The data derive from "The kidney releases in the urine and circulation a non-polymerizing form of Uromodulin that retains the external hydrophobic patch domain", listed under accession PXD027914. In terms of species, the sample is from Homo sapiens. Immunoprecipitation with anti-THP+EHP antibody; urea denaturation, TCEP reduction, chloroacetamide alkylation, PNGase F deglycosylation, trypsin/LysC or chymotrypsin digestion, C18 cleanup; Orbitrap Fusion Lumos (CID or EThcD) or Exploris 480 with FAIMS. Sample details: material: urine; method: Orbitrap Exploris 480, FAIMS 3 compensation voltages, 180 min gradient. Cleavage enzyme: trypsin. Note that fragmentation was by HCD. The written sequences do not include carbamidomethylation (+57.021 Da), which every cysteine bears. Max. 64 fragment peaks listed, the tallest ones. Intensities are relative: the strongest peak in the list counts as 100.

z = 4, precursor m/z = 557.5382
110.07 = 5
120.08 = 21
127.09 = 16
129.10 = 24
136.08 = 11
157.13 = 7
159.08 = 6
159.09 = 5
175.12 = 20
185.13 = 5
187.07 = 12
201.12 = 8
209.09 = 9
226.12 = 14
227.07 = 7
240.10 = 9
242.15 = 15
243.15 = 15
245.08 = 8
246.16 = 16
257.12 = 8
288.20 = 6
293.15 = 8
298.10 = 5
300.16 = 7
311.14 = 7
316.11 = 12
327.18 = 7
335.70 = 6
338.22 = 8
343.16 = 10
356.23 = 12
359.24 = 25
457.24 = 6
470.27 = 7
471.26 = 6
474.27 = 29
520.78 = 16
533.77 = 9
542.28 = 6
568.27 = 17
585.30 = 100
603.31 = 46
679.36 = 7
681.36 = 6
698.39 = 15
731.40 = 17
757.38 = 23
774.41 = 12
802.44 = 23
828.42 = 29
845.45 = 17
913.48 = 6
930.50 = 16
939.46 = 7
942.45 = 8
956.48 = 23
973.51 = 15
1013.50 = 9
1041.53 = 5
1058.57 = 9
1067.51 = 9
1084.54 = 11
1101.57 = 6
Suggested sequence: NKLNDLEDALQQAK[Carbamyl]EDLAR
Probability: 90%
Mods: carbamylation on K14
Calculated mass: 2226.1240 Da
Precursor error: -0.2 ppm
Matched intensity: 70%
Backbone bonds with an ion: 16 of 18
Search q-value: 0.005
Protein: Keratin, type II cytoskeletal 1 (KRT1, P04264)
Organism: Homo sapiens
Fragment matches:
110.07 = 5 n/a
120.08 = 21 n/a
127.09 = 16 n/a
129.10 = 24 n/a
136.08 = 11 n/a
157.13 = 7 internal AL-CO
159.08 = 6 internal DA-CO
159.09 = 5 n/a
175.12 = 20 y1
185.13 = 5 internal AL
187.07 = 12 internal DA
201.12 = 8 n/a
209.09 = 9 n/a
226.12 = 14 b2-NH3
227.07 = 7 internal ED-H2O
240.10 = 9 n/a
242.15 = 15 internal LQ
243.15 = 15 b2
245.08 = 8 internal ED
246.16 = 16 y2
257.12 = 8 internal QQ
288.20 = 6 n/a
293.15 = 8 b5++
298.10 = 5 internal EDA-H2O
300.16 = 7 internal DAL
311.14 = 7 n/a
316.11 = 12 internal EDA
327.18 = 7 n/a
335.70 = 6 n/a
338.22 = 8 b3-H2O
343.16 = 10 internal LND
356.23 = 12 b3
359.24 = 25 y3
457.24 = 6 y4-NH3
470.27 = 7 b4
471.26 = 6 n/a
474.27 = 29 y4
520.78 = 16 n/a
533.77 = 9 n/a
542.28 = 6 b14+++
568.27 = 17 b5-NH3
585.30 = 100 b5
603.31 = 46 y5
679.36 = 7 n/a
681.36 = 6 b6-NH3
698.39 = 15 b6
731.40 = 17 n/a
757.38 = 23 y6-NH3
774.41 = 12 y6
802.44 = 23 n/a
828.42 = 29 y7-NH3
845.45 = 17 y7
913.48 = 6 n/a
930.50 = 16 n/a
939.46 = 7 n/a
942.45 = 8 b8
956.48 = 23 y8-NH3
973.51 = 15 y8
1013.50 = 9 b9
1041.53 = 5 n/a
1058.57 = 9 n/a
1067.51 = 9 n/a
1084.54 = 11 y9-NH3
1101.57 = 6 y9